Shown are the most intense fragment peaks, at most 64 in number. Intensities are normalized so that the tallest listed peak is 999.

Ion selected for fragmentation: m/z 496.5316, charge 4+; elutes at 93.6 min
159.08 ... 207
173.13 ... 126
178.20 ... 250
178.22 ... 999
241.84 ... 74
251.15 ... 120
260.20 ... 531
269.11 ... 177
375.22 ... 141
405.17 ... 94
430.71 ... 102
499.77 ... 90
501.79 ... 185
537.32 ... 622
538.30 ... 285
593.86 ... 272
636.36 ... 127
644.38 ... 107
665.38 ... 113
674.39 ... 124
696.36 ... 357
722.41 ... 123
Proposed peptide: SANLHLPRLAITGTYDLK
Match confidence: 0.99
Chemical formula: C89H147N25O26 | Backbone bonds with an ion: 9 of 17 | Neutral mass: 1982.097 Da
Identified fragments: 260.20 (y2 +LK) | 375.22 (y3 +D) | 538.30 (y4 +Y) | 696.36 (y6 +GT) | 674.39 (y12 2+) | 159.08 (b2 +SA) | 636.36 (b6) | 501.79 (b9 2+ +PRL) | 537.32 (b10 2+ +A) | 593.86 (b11 2+ +I) | 644.38 (b12 2+ +T) | 665.38 (y12-H2O 2+) | 722.41 (y13-NH3 2+) | 251.15 (internal-LH)

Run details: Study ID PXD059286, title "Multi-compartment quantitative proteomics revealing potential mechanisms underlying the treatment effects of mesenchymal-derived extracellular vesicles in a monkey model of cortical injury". The sample analysed here came from Macaca mulatta. Experimental condition: material: depleted plasma; health: cortical injury of primary motor cortex; time: 14 days after injury (before second infusion). Proteins were cut into peptides with trypsin. Setup: Orbitrap Fusion Lumos, HCD.